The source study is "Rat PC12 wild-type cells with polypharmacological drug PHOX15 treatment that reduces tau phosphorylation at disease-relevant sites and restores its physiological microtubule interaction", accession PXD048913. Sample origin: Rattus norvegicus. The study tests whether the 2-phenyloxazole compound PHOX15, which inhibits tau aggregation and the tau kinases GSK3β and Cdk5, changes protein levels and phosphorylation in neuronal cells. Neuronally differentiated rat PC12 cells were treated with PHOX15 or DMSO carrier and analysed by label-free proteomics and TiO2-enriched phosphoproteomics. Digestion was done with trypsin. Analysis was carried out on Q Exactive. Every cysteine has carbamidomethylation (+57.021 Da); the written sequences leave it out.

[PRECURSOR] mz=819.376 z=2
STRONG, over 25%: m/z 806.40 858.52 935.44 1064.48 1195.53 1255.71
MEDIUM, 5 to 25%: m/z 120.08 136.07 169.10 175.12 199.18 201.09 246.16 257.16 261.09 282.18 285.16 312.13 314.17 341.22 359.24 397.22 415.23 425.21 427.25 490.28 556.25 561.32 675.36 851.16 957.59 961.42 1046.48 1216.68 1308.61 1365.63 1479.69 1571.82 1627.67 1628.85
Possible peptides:
1) GTGGGLMEEMNAMLAR (confidence 99%)
Theoretical neutral mass: 1636.7371 Da
Bond coverage: 13 of 15
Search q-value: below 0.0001
Stretches of unproven order: G1-T2
Identified fragments:
| m/z | ion |
|---|---|
| 1195.53 | y10 |
| 1064.48 | y9 |
| 935.44 | y8 |
| 806.40 | y7 |
| 425.21 | b6-18 |
| 675.36 | y6 |
| 175.12 | y1 |
| 1308.61 | y11 |
| 312.13 | b5-18 |
| 1479.69 | y14 |
| 1365.63 | y12 |
| 246.16 | y2 |
| 1046.48 | y9-18 |
| 359.24 | y3 |
| 561.32 | y5 |
| 490.28 | y4 |
| 556.25 | b7-18 |
| 261.09 | ME internal |
| 285.16 | GGGL internal |
Apparently also in the isolation window: AELLISTVGPEECVVPFLTRPK (3+), giving b2 201.09, b3 314.17, b4 427.25, y7 858.52, y8 957.59, y10 1216.68, y13 1571.82, y14 1628.85